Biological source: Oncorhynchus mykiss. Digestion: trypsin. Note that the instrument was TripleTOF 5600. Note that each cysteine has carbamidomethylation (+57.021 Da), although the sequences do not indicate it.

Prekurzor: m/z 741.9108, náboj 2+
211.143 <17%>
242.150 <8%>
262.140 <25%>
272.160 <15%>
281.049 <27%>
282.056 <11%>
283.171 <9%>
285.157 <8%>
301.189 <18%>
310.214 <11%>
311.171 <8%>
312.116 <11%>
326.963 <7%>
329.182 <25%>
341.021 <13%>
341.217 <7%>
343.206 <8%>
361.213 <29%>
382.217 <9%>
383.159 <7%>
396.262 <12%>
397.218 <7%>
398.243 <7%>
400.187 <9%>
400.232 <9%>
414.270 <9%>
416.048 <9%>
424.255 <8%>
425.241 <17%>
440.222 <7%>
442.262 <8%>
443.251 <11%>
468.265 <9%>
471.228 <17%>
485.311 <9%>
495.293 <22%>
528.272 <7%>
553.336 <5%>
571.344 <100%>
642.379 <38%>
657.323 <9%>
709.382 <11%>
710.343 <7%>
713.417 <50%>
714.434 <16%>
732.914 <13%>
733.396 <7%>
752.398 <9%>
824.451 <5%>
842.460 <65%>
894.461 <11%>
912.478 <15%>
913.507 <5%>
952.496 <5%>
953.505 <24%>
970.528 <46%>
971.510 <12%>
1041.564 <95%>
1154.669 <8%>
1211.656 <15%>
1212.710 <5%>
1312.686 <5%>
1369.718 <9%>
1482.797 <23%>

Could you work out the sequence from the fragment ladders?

In neutral form, the 2+ precursor at m/z 741.9108 has a mass of 1481.807 Da.

The y ladder begins at 19.018 (water plus a proton) and is read from the C-terminus:
y2 262.140: +243.122 = a gap (could be D + K, or R + S, in either order)
y3 361.213: +99.073 = V
y5 571.344: +210.131 = a gap (could be L/I + P, in either order)
y6 642.379: +71.035 = A
y7 713.417: +71.038 = A
y8 842.460: +129.043 = E
y9 970.528: +128.068 = Q
y10 1041.564: +71.036 = A
y12 1211.656: +170.092 = a gap (could be A + V, or G + L/I, in either order)
y13 1312.686: +101.030 = T
y14 1369.718: +57.032 = G
Gap from the last y ion to MH+: 113.10 = L/I

The b series is read from the N-terminus and starts from a proton (1.007):
b? 272.160: +271.153 = a gap of unknown composition
b? 329.182: +57.022 = G
b? 442.262: +113.080 = L/I
b? 912.478: +470.216 = a gap of unknown composition

What the steps support is LGTGLAQEAA<210.131>V<243.122>; they leave the rest open. I and L are not distinguished.

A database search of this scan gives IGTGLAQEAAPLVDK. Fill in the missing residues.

Gap 210.131 -> PL (210.137)
Gap 243.122 -> DK (243.122)
Calculated mass 1481.809 Da; observed 1481.807 Da.

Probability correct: 99%
Annotation: 262.140: y2; 361.213: y3; 571.344: y5; 642.379: y6; 713.417: y7; 842.460: y8; 970.528: y9; 1041.564: y10; 1211.656: y12; 1312.686: y13; 1369.718: y14; 272.160: b3; 329.182: b4; 442.262: b5; 912.478: b10; 553.336: y5-18; 824.451: y8-18; 952.496: y9-18; 953.505: y9-17; 311.171: b4-18; 424.255: b5-18; 495.293: b6-18; 752.398: b8-18; 894.461: b10-18; 414.270: a5; 732.914: precursor-18(2+); 733.396: precursor-17(2+); 211.143: int. PL; 242.150: int. GLA; 310.214: int. PLV; 425.241: int. PLVD